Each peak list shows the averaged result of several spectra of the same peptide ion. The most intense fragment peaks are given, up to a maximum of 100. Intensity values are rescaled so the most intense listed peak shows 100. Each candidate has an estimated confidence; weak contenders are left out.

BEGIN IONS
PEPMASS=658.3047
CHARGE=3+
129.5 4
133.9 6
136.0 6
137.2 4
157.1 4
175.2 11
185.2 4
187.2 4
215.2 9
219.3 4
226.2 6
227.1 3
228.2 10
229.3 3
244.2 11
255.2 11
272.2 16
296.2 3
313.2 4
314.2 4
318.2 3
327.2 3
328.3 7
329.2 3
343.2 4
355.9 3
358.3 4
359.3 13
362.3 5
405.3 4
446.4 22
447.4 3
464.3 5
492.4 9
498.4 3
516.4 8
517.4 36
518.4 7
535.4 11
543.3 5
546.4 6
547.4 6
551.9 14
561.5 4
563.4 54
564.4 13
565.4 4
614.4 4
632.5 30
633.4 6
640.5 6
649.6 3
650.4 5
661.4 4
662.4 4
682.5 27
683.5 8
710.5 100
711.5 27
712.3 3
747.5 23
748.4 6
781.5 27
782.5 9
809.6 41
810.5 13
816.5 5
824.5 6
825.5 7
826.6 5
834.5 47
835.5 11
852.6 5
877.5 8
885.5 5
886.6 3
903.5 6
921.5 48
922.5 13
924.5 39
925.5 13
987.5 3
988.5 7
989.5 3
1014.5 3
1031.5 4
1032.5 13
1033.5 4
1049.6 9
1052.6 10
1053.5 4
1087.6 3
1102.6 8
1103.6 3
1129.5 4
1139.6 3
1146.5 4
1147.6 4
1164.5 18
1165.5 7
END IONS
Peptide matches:
- RATYAFVDQSSDDASSPR (secure)
Molecular formula: C82H125N25O32
Calculated mass: 1971.8922 Da
Bond coverage: 15 of 17
Order taken from the database: R1-A2, T3-Y4
What each peak is: 710.5 is b6; 563.4 is b5; 921.5 is y9; 834.5 is y8; 809.6 is b7; 924.5 is b8; 517.4 is y5; 632.5 is y6; 781.5 is a7; 682.5 is a6; 711.5 is b6 isotope; 747.5 is y7; 446.4 is y4; 1164.5 is y11; 272.2 is y2; 922.5 is y9 isotope; 359.3 is y3; 810.5 is b7 isotope; 564.4 is b5 isotope; 925.5 is b8 isotope; 1032.5 is y10-NH3; 835.5 is y8 isotope; 175.2 is y1; 535.4 is a5; 255.2 is y2-NH3; 1052.6 is b9; 228.2 is b2; 1049.6 is y10; 492.4 is b4; 518.4 is y5 isotope; 1165.5 is y11 isotope; 748.4 is y7 isotope; 633.4 is y6 isotope; 546.4 is b5-NH3; 816.5 is y8-H2O; 1053.5 is b9 isotope; 1033.5 is y10-NH3 isotope; 447.4 is y4 isotope; 1139.6 is b10

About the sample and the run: Organism of origin: Zea mays. Fragmented by HCD. Low-resolution MS/MS; allow 0.5 m/z on fragment masses.